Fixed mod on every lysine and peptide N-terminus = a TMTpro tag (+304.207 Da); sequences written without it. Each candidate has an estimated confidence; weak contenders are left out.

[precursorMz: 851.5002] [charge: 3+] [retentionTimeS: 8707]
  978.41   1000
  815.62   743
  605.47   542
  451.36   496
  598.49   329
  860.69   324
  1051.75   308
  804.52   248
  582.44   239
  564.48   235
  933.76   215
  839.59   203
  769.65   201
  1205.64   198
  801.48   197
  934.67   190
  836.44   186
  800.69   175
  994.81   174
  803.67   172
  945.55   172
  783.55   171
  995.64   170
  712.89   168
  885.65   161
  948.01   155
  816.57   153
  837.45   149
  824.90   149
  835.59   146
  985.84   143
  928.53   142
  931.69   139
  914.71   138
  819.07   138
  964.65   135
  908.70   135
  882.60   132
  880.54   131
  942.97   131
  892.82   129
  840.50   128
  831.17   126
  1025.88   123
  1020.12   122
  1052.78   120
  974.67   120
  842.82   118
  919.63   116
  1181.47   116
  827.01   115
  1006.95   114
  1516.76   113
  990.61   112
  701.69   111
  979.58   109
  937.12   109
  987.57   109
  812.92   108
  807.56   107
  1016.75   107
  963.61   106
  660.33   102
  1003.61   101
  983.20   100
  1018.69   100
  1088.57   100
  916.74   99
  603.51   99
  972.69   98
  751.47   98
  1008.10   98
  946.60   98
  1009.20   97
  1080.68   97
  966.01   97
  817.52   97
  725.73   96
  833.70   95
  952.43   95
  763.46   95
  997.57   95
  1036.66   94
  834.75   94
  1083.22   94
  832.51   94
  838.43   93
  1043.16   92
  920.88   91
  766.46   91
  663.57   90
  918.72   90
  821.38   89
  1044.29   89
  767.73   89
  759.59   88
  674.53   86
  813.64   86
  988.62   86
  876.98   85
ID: VSVTLETFQDLSLPIPGK, 99%
Modified residues: only the fixed ones | Calculated mass: 2551.4758 Da | Error: +1.1 ppm | Explained intensity: 20% | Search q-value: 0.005 | Species: Homo sapiens
Annotation: 451.36: y1 | 605.47: y3 | 815.62: y5 | 931.69: y14(2+) | 769.65: b11(2+) | 974.67: b15(2+) | 1051.75: b17(2+) | 860.69: b13-H2O(2+) | 816.57: y5 13C

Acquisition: The origin of the sample is Homo sapiens. Sample conditions: strain: HEK293T; material: cultured cells; extract: AHA-labelled newly synthesized proteins, streptavidin enrichment. Digest: trypsin. Acquisition details: instrument Orbitrap Fusion Lumos, fragmentation CID. Fragment masses are of low resolution, good to about 0.5 m/z.